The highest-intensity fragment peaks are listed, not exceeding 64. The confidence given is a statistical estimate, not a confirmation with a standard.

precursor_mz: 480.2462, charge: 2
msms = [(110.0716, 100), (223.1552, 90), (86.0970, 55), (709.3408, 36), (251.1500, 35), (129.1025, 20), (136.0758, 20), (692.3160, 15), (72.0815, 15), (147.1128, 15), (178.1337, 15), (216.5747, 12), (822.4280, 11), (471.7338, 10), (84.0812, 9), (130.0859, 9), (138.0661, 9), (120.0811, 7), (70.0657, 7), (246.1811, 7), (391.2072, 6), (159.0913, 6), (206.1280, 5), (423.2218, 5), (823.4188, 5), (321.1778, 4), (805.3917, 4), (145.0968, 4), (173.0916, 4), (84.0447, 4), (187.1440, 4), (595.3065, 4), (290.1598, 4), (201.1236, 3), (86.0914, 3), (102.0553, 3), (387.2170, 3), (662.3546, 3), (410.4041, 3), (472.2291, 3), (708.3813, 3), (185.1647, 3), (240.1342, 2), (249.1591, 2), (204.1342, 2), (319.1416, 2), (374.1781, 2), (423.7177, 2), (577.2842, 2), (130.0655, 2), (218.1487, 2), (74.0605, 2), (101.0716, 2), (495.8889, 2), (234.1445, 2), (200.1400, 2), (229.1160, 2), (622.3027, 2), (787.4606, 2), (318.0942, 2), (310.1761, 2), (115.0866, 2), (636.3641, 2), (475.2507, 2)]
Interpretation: HISFRWN
Est. probability: 0.95
Precursor error: +0.5 ppm
Intensity explained: 63%
Bond coverage: 5 of 6
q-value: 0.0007
Residues whose order the peaks leave open: W6-N7
Marked peaks:
ion	m/z
imm. L/I	86.0970
imm. H	110.0716
imm. F	120.0811
imm. W	159.0913
internal-IS	201.1236
a2	223.1552
b2	251.1500
y2	319.1416
b5 2+	321.1778
internal-SFR	391.2072
precursor-NH3 2+	471.7338
y3	475.2507
internal-SFRW	577.2842
y4	622.3027
y5-NH3	692.3160
y5	709.3408
y6-NH3	805.3917
y6	822.4280

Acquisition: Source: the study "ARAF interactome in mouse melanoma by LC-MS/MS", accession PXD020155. The sample originates from Mus musculus. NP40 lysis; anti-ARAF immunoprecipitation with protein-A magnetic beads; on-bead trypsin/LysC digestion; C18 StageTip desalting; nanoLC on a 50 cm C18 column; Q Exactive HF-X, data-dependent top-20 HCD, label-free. Sample details: strain: NRAS-mutated mouse melanoma cells; material: cultured melanoma cells; medium: HAM F-12 with 10% fetal bovine serum; extract: anti-ARAF immunoprecipitation, on-bead tryptic digest. Enzymatic digestion was performed using trypsin. The instrument was Q Exactive HF-X, and the fragmentation method was HCD.